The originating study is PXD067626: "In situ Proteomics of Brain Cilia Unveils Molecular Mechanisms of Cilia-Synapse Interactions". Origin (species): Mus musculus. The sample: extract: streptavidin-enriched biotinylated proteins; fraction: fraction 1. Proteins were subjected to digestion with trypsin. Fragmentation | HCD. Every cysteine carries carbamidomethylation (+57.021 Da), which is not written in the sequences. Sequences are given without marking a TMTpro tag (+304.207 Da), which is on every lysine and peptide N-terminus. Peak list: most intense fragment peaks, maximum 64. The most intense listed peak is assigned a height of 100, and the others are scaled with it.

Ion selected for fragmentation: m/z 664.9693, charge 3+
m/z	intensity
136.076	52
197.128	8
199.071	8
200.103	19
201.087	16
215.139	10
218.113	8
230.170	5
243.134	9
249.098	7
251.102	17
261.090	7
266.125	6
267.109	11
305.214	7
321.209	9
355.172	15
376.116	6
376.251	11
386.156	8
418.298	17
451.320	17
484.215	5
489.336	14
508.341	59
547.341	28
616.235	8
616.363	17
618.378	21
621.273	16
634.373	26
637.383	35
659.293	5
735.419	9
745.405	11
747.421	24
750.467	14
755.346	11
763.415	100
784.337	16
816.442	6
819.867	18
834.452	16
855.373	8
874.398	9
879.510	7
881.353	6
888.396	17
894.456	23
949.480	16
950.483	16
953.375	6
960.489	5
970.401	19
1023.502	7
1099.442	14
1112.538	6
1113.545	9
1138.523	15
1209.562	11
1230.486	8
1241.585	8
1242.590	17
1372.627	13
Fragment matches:
y2 218.113
y3 355.172
y4 484.215
y5 621.273
y6 784.337
y7 855.373
y8 970.401
y9 1099.442
y10 1230.486
b1 418.298
b2 547.341
b3 634.373
b4 763.415
b5 894.456
b6 1023.502
b7 1138.523
b8 1209.562
b9 1372.627
b10^2 755.346
b11^2 819.867
b12^2 888.396
y2-H2O 200.103
y2-NH3 201.087
y8-NH3 953.375
b3-H2O 616.363
b4-H2O 745.405
a4 735.419
precursor-NH3^3 659.293
internal-HE-H2O 249.098
internal-EM 261.090
internal-HQ 266.125
internal-HE 267.109
internal-MED 376.116
Y immonium 136.076
intact tag 305.214
Best hit: LESEMEDAYHEHQA
Chance of being right: 99%
PTMs: only the fixed ones
Chemical formula: C78[13C]7H126N20[15N]2O31S
Monoisotopic mass: 1991.8856 Da
Precursor error: +0.3 ppm
Bonds covered: 12 of 13
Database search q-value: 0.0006
Taxon: Mus musculus
Cleavage: one end was not made by the enzyme
Order not fixed by the main ion series: Q13-A14